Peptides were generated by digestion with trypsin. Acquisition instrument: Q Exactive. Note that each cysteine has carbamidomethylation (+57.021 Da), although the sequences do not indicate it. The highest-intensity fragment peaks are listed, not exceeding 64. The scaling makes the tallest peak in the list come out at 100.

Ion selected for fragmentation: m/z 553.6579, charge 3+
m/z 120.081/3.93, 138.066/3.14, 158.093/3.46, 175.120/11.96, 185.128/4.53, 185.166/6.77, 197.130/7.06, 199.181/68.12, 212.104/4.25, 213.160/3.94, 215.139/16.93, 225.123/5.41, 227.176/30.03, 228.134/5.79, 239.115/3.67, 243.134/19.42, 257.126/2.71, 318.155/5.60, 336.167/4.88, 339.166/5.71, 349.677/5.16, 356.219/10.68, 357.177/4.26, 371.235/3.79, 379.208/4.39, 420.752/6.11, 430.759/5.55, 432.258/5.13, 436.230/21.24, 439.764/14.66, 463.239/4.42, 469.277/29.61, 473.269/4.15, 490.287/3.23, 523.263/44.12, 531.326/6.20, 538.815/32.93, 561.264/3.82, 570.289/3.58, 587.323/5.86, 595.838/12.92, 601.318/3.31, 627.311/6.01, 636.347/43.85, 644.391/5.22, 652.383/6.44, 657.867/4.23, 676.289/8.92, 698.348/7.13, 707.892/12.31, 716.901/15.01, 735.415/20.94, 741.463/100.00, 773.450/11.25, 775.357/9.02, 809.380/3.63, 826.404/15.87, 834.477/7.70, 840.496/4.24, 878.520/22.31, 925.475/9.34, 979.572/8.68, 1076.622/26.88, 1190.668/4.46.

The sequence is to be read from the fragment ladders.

A neutral mass of 1657.952 Da follows from the precursor at m/z 553.6579 with charge 3+.

y-ion ladder, read starting at the C-terminus, from H2O plus a proton (19.018):
y1 175.120: +156.102 = R
y ion 432.258: +257.138 = maybe E + K, or R + T; order not shown
y ion 531.326: +99.068 = V
y ion 741.463: +210.137 = maybe L/I + P; order not shown
y ion 878.520: +137.057 = H
y ion 979.572: +101.052 = T
y ion 1076.622: +97.050 = P
y ion 1190.668: +114.046 = N
Spacing between the final y ion and MH+: 468.29 = an unresolved gap

For the b series, read from the N-terminus and start from a proton (1.007):
b2 227.176: +226.169 = a mass that would fit L/I + L/I
b3 356.219: +129.043 = E

From b 356.219, y 1190.668 and the neutral mass: 113.08 = L/I

Reading, N- to C-terminus: {226.169}ELNPTH{210.137}V{257.138}R (unresolved stretches are given as masses). L = Leu or Ile.

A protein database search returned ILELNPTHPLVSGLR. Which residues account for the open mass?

226.169: IL, 226.168 by calculation
210.137: PL, 210.137 by calculation
257.138: SGL, 257.138 by calculation
Whole peptide: calculated 1657.952 Da, measured 1657.952.

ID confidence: 99%
Peak labels:
y1-17 158.093
y1 175.120
int. LV-28 185.166
a2 199.181
int. NP 212.104
int. LV 213.160
int. LE-28 215.139
int. LE-18 225.123
b2 227.176
int. LN 228.134
int. TH 239.115
int. LE 243.134
int. PTH-18 318.155
int. PTH 336.167
int. ELN-18 339.166
b3 356.219
int. ELN 357.177
y7(2+) 371.235
y8-18(2+) 430.759
y4 432.258
y8(2+) 439.764
y9(2+) 490.287
y5 531.326
y10(2+) 538.815
y11-17(2+) 587.323
y11(2+) 595.838
y12(2+) 652.383
y13-18(2+) 707.892
y13(2+) 716.901
y7 741.463
y14(2+) 773.450
y8 878.520
y9 979.572
y10 1076.622
y11 1190.668